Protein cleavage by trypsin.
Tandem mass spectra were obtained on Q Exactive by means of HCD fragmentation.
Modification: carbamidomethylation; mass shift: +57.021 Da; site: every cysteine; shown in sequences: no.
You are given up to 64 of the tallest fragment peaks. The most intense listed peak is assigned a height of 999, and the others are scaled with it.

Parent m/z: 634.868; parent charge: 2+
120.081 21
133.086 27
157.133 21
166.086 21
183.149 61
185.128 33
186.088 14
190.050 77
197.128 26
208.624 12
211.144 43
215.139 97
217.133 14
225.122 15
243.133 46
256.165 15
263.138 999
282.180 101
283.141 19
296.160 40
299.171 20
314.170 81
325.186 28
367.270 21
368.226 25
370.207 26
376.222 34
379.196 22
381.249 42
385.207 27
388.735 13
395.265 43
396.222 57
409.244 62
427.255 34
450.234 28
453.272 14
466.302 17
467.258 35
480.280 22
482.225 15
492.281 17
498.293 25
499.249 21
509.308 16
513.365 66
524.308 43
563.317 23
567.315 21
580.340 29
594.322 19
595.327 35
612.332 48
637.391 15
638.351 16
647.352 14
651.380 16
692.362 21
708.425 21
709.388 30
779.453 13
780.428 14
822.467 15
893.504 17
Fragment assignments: 166.086 -> y(1)+, 263.138 -> y(2)+, 376.222 -> y(3)+, 243.133 -> b(2)+, 314.170 -> b(3)+, 427.255 -> b(4)+, 498.293 -> b(5)+, 612.332 -> b(6)+, 709.388 -> b(7)+, 822.467 -> b(8)+, 893.504 -> b(9)+, 225.122 -> b(2)-H2O+, 296.160 -> b(3)-H2O+, 409.244 -> b(4)-H2O+, 480.280 -> b(5)-H2O+, 594.322 -> b(6)-H2O+, 692.362 -> b(7)-NH3+, 215.139 -> a(2)+, 157.133 -> int IA-CO, 183.149 -> int PI-CO, 185.128 -> int IA, 186.088 -> int AN, 211.144 -> int PI, 256.165 -> int AIA, 282.180 -> int PIA, 283.141 -> int ANP, 299.171 -> int IAN, 325.186 -> int NPI, 370.207 -> int AIAN, 395.265 -> int PIAL, 396.222 -> int IANP, 120.081 -> immonium F
Possible identities: {"EIAIANPIALPF": "99%"}
Chemical formula: C61H97N13O16
Theoretical neutral mass: 1267.7176 Da
Backbone bonds with an ion: 10 of 11
Peptide ends: one end was not made by the enzyme
Residues the ladder does not order: E1-I2